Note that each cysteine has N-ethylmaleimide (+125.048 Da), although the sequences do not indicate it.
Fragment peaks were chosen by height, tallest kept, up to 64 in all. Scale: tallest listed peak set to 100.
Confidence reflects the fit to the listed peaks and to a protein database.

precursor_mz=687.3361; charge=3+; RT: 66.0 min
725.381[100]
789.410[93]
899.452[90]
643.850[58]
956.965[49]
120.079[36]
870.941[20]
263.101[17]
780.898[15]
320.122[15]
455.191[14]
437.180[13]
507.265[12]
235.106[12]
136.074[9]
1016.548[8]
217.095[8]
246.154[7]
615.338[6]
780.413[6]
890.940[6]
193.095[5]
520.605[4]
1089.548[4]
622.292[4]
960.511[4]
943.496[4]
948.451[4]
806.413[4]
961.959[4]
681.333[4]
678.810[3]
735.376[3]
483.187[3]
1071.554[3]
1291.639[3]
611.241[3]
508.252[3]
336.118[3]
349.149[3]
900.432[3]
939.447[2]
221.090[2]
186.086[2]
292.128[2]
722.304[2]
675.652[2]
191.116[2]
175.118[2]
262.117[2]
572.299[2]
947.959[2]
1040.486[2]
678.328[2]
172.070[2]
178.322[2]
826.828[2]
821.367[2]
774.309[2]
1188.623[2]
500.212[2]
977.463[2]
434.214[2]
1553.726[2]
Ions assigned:
  175.118 y1 +R
  246.154 y2 +A
  507.265 y4 +FN
  622.292 y5 +D
  735.376 y6 +L
  806.413 y7 +A
  1016.548 y9 +PL
  615.338 y11++ +GR
  643.850 y12++ +G
  725.381 y13++ +Y
  789.410 y14++ +Q
  870.941 y15++ +Y
  899.452 y16++ +G
  956.965 y17++ +N[Deamidated]
  263.101 b2 +FN[Deamidated]
  320.122 b3 +G
  483.187 b4 +Y
  611.241 b5 +Q
  774.309 b6 +Y
  1553.726 b14
  780.898 y14-NH3++
  890.940 y16-NH3++
  947.959 y17-H2O++
  948.451 y17-NH3++
  235.106 a2
  292.128 a3
  455.191 a4
  681.333 prec-H2O+++
  186.086 int NA
  193.095 int GY-CO
  221.090 int GY
  262.117 int FN
  336.118 int N[Deamidated]GY
  349.149 int GYQ
  434.214 int YGGR
  120.079 immonium F
  136.074 immonium Y
Possible identities:
1. FN[Deamidated]GYQYGGRPLALDFNAR (prob. 99%)
Modified residues: deamidation on N2 | Precursor error: -2.3 ppm | Intensity explained: 87% | Bond coverage: 14 of 17 | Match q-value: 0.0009

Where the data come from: The study covers Yarrowia lipolytica and Rhodotorula toruloides. Peptides were generated by digestion with trypsin. The fragmentation method was HCD.